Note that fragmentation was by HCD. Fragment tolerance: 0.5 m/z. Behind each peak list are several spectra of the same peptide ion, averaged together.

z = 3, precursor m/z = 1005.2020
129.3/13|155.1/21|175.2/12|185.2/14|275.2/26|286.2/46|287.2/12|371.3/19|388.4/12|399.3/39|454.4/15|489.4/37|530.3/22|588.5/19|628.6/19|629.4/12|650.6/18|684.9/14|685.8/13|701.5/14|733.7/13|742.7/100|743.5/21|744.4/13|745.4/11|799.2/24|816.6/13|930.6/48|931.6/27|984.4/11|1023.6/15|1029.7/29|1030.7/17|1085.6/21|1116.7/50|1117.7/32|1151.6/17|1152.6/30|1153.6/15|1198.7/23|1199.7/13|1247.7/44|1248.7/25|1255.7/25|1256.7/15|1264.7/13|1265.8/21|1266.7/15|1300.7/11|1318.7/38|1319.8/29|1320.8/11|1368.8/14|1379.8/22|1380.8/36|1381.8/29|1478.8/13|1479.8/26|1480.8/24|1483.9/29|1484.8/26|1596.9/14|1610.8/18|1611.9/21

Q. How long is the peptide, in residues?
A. The peptide has 29 residues.

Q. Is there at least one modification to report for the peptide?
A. None.

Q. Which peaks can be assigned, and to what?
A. {"b14++": 742.7, "y11+": 1116.7, "y9+": 930.6, "y12+": 1247.7, "y13+": 1318.7, "y5+": 489.4, "y11+ isotope": 1117.7, "y10+": 1029.7, "y13+ isotope": 1319.8, "b14+": 1483.9, "y9+ isotope": 931.6, "y3+": 275.2, "b14+ isotope": 1484.8, "b12+": 1255.7, "y12+ isotope": 1248.7, "b15++ or y23+++": 799.2, "b11+": 1198.7, "b10+": 1085.6, "y6+": 588.5, "y4-NH3+": 371.3, "b12++": 628.6, "y10+ isotope": 1030.7, "b12+ isotope": 1256.7, "b15+": 1596.9, "y7+": 701.5, "b13+": 1368.8, "b13++": 684.9, "b2+": 185.2, "b11+ isotope": 1199.7, "y8+": 816.6, "b14-H2O++": 733.7, "y1-H2O+ or y3-H2O++": 129.3, "y4+": 388.4, "y13-H2O+": 1300.7}

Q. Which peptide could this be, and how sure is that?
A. LAFETGIHDTIGIDLVAMSVNDIVTLGAK (prob. 99%)

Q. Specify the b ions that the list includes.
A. b2, b10, b11, b12, b13, b14 and b15.

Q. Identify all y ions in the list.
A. y3, y4, y5, y6, y7, y8, y9, y10, y11, y12 and y13.

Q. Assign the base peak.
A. The ion at m/z 742.7 is b14++, corresponding to the first 14 residues (LAFETGIHDTIGID), charge 2+.